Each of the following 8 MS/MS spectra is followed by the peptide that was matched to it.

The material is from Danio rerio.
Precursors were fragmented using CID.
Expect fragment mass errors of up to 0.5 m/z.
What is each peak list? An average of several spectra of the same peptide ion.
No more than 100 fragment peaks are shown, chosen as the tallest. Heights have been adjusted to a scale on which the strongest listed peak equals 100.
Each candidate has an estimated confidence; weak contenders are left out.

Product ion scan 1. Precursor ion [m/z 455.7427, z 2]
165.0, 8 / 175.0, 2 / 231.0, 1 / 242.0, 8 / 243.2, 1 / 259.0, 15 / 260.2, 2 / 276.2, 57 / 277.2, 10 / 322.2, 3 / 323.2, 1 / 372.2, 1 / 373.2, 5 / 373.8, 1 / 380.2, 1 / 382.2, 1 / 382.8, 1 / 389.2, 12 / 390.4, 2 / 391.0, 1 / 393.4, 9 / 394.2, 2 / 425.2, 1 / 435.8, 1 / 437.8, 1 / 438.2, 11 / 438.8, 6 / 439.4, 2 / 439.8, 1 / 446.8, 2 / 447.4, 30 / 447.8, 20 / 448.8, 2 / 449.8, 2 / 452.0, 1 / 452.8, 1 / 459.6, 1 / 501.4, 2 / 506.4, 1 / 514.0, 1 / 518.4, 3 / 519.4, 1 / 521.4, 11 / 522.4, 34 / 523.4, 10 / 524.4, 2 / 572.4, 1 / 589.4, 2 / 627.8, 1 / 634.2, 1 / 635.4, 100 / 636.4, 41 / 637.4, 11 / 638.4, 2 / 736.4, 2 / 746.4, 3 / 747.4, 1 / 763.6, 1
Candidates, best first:
  FQLEAFR 99%
Elemental formula: C43H63N11O11
Share of listed intensity explained: 65%
Peak assignments: y_2 (322.2) | y_3 (393.4) | y_4 (522.4) | y_5 (635.4) | b_2 (276.2) | b_3 (389.2) | b_4 (518.4) | b_5 (589.4) | y_6-NH3 (746.4) | y_6-H2O^2 (373.2) | b_2-NH3 (259.0) | b_3 iso1 (390.4) | y_3 iso1 (394.2) | b_4 iso1 (519.4) | y_4 iso1 (523.4) | y_5 iso1 (636.4) | y_6-NH3 iso1 (747.4)

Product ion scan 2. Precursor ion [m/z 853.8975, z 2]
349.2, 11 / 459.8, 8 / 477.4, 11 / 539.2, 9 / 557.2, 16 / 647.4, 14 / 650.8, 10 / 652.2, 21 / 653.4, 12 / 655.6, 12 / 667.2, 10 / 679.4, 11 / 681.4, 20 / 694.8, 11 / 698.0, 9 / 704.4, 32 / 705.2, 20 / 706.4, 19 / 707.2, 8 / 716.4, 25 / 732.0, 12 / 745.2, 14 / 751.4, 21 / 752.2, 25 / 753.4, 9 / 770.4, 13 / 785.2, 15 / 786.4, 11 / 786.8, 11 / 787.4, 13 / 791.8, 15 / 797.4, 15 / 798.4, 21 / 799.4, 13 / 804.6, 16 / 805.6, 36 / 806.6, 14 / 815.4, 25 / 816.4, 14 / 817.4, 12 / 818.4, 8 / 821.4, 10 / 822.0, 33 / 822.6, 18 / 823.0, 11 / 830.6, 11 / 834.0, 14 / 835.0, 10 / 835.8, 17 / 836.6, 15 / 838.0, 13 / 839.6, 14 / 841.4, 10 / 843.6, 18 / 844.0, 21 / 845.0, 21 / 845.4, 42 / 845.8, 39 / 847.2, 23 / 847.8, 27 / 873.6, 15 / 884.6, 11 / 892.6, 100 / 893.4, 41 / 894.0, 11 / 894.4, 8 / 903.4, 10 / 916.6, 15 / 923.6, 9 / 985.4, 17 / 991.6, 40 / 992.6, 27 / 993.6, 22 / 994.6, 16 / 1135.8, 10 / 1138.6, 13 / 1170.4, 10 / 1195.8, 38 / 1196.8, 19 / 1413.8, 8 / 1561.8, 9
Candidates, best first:
  M(ox)FGC(cam)GFVSTGGLQTTK 99%
Elemental formula: C73H115N19O24S2
Share of listed intensity explained: 34%
Peak assignments: y_3 (349.2) | y_4 (477.4) | y_6 (647.4) | y_7 (704.4) | y_8 (805.6) | y_9 (892.6) | y_10 (991.6) | y_11 (1138.6) | y_12 (1195.8) | b_6 (716.4) | b_7 (815.4) | b_7-H2O (797.4) | a_7 (787.4) | y_8 iso1 (806.6) | b_7 iso1 (816.4) | y_9 iso1 (893.4) | y_10 iso1 (992.6) | y_12 iso1 (1196.8)

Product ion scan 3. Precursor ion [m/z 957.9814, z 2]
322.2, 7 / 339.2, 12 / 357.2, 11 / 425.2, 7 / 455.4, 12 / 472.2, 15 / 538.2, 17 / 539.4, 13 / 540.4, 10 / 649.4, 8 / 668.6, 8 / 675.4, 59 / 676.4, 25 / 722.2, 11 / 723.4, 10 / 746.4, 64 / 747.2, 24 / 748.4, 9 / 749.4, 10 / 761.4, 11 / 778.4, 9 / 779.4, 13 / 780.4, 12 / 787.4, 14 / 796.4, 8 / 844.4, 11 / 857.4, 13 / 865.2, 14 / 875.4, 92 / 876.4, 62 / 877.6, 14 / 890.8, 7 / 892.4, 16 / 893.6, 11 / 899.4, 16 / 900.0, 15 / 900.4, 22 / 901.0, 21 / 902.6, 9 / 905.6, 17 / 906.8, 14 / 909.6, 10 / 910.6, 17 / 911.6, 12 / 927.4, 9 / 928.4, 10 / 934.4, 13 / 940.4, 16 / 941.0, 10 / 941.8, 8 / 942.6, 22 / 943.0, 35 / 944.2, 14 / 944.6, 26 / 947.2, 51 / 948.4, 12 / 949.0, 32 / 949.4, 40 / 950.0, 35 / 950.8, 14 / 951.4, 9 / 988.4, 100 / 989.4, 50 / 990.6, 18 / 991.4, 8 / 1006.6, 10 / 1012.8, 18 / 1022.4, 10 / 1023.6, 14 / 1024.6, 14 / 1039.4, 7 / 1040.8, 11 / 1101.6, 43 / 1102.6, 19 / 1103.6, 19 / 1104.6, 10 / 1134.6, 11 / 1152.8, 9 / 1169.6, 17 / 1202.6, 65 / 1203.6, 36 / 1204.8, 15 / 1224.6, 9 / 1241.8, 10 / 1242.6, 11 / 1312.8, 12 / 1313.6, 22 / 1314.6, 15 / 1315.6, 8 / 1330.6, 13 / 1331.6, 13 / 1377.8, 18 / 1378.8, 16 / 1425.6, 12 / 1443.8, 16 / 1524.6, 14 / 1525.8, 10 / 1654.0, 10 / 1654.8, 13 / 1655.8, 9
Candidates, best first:
  DLNELQTLIEAHFESR 99%
Elemental formula: C83H131N23O29
Share of listed intensity explained: 43%
Peak assignments: y_4 (538.2) | y_5 (675.4) | y_6 (746.4) | y_7 (875.4) | y_8 (988.4) | y_9 (1101.6) | y_10 (1202.6) | y_11 (1330.6) | y_12 (1443.8) | b_4 (472.2) | b_10 (1169.6) | b_12 (1377.8) | y_7-H2O (857.4) | b_7-H2O (796.4) | b_9-NH3 (1023.6) | precursor-H2O^2 (949.4) | y_5 iso1 (676.4) | y_7 iso1 (876.4) | y_8 iso1 (989.4) | y_9 iso1 (1102.6) | y_10 iso1 (1203.6) | b_12 iso1 (1378.8)

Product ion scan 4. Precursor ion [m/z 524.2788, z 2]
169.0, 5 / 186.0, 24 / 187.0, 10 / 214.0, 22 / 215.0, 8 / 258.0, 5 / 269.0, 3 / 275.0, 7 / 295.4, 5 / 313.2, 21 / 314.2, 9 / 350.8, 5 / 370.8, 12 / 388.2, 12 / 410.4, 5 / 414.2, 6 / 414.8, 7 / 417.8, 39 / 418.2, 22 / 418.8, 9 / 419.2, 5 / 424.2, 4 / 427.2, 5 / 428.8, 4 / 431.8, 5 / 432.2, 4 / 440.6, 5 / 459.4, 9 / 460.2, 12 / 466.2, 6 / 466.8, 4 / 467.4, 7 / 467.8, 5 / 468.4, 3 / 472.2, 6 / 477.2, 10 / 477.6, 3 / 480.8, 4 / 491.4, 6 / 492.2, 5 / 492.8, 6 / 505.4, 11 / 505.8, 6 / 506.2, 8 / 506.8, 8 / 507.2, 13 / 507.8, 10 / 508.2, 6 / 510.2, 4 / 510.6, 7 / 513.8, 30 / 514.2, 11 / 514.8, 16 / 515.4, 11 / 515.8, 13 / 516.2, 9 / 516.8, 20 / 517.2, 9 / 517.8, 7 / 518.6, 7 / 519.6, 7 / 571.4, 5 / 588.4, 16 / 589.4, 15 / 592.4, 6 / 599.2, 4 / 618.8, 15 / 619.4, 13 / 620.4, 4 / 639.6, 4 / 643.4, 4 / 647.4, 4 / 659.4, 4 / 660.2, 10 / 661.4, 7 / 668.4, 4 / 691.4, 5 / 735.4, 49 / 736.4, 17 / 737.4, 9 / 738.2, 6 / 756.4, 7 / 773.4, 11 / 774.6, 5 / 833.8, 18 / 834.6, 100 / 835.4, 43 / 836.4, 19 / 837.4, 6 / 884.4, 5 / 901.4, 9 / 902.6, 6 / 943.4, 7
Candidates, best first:
  NVVM(ox)EAIQK 99%
Elemental formula: C44H78N12O15S
Share of listed intensity explained: 41%
Peak assignments: y_3 (388.2) | y_4 (459.4) | y_5 (588.4) | y_6 (735.4) | y_7 (834.6) | y_7^2 (417.8) | b_2 (214.0) | b_3 (313.2) | b_4 (460.2) | b_6 (660.2) | b_7 (773.4) | b_8 (901.4) | b_7-NH3 (756.4) | b_8-NH3 (884.4) | a_2 (186.0) | y_6 iso1 (736.4) | b_7 iso1 (774.6) | y_7 iso1 (835.4) | b_8 iso1 (902.6)

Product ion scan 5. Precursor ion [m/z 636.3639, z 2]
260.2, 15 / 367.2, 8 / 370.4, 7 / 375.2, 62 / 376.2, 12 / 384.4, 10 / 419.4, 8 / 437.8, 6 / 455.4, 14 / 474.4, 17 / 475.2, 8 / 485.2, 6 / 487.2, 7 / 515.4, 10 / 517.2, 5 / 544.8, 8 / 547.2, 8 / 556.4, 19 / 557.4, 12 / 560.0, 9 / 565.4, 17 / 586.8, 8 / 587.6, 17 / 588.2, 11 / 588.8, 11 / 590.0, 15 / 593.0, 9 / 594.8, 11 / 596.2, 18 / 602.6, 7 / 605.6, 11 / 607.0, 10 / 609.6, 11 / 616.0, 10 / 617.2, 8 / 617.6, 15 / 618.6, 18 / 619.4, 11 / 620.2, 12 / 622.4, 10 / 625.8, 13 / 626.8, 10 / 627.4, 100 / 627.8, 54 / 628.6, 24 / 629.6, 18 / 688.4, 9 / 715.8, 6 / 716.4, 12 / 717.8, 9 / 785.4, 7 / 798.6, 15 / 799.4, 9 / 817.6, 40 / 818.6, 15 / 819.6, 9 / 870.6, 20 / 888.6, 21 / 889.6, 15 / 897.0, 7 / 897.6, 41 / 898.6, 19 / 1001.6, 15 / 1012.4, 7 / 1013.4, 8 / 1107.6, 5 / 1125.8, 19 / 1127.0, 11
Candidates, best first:
  AAQLATEIVDIK 99%
Elemental formula: C56H98N14O19
Share of listed intensity explained: 53%
Peak assignments: y_2 (260.2) | y_3 (375.2) | y_4 (474.4) | y_5 (587.6) | y_6 (716.4) | y_7 (817.6) | y_8 (888.6) | y_9 (1001.6) | y_10^2 (565.4) | b_4 (384.4) | b_5 (455.4) | b_6 (556.4) | b_8 (798.6) | b_9 (897.6) | b_10 (1012.4) | b_11 (1125.8) | y_8-H2O (870.6) | b_4-NH3 (367.2) | b_11-H2O (1107.6) | precursor-H2O^2 (627.4) | y_3 iso1 (376.2) | b_8 iso1 (799.4) | y_7 iso1 (818.6) | b_9 iso1 (898.6) | b_11 iso1 (1127.0)

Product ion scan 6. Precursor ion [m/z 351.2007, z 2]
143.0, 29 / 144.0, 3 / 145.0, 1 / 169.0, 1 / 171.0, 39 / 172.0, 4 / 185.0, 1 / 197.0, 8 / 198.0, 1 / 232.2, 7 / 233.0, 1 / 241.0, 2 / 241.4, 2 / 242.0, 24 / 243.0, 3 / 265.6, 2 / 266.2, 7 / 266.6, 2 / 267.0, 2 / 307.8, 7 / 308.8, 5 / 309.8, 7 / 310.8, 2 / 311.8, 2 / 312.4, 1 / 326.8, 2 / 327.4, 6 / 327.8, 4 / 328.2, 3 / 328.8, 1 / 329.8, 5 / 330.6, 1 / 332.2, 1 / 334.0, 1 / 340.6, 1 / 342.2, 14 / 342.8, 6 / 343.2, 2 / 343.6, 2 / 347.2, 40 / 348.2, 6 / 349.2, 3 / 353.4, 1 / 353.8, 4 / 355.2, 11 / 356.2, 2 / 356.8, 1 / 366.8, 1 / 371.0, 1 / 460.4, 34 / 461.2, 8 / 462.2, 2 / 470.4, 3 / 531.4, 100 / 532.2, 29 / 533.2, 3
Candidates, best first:
  GLALDGR 90%
Elemental formula: C29H52N10O10
Share of listed intensity explained: 67%
Peak assignments: y_2 (232.2) | y_3 (347.2) | y_4 (460.4) | y_5 (531.4) | b_2 (171.0) | b_3 (242.0) | b_4 (355.2) | b_5 (470.4) | a_2 (143.0) | precursor-H2O^2 (342.2) | b_4 iso1 (356.2) | y_4 iso1 (461.2)

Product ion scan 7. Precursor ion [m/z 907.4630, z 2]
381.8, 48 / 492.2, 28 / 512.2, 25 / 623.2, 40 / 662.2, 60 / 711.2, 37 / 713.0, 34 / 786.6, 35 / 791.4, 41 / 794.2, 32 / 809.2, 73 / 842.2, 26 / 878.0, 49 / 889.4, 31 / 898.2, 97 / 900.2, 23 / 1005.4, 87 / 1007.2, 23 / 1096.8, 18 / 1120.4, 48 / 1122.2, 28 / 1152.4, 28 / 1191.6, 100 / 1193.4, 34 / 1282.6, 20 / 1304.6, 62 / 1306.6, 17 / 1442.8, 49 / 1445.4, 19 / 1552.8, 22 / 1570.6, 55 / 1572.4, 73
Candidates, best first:
  KLMHLADTIEEGTMPK 99%
Elemental formula: C78H132N20O25S2
Share of listed intensity explained: 64%
Peak assignments: y_6 (662.2) | y_7 (791.4) | y_9 (1005.4) | y_10 (1120.4) | y_11 (1191.6) | y_12 (1304.6) | y_14 (1572.4) | y_14^2 (786.6) | b_5 (623.2) | b_7 (809.2) | b_9^2 (512.2) | b_10 (1152.4) | b_14 (1570.6) | b_4-H2O (492.2) | b_14-H2O (1552.8) | precursor-H2O^2 (898.2)

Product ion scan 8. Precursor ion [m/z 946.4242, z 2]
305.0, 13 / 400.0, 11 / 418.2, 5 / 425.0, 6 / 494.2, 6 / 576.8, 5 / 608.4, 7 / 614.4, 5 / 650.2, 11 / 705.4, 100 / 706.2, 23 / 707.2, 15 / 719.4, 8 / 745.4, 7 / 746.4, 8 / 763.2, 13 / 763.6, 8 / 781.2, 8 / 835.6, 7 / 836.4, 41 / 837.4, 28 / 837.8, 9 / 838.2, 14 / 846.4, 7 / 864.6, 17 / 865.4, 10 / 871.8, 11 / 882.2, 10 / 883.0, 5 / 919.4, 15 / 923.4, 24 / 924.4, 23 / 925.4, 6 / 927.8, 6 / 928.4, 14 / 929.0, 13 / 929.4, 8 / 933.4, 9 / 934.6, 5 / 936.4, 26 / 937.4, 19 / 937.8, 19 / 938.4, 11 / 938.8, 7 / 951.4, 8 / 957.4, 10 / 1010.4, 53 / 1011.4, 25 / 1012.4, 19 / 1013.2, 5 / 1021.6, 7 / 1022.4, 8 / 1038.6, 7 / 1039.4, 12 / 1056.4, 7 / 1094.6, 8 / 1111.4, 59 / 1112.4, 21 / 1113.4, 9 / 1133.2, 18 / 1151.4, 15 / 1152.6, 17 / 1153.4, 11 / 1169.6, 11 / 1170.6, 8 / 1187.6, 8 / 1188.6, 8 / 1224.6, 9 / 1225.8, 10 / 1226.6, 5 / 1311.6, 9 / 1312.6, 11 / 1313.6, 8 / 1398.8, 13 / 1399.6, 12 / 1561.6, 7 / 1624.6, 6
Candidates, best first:
  MAGAYSSLTSSMPTSDASK 99%
Elemental formula: C77H126N20O31S2
Share of listed intensity explained: 47%
Peak assignments: y_3 (305.0) | y_6 (608.4) | y_7 (705.4) | y_8 (836.4) | y_9 (923.4) | y_10 (1010.4) | y_11 (1111.4) | y_12 (1224.6) | y_13 (1311.6) | y_14 (1398.8) | y_15 (1561.6) | b_5 (494.2) | b_8 (781.2) | b_11 (1056.4) | b_12 (1187.6) | y_11-NH3 (1094.6) | b_7-H2O (650.2) | b_8-H2O (763.2) | b_10-H2O (951.4) | b_11-H2O (1038.6) | b_12-H2O (1169.6) | y_8 iso1 (837.4) | y_10 iso1 (1011.4) | y_11 iso1 (1112.4) | b_12-H2O iso1 (1170.6)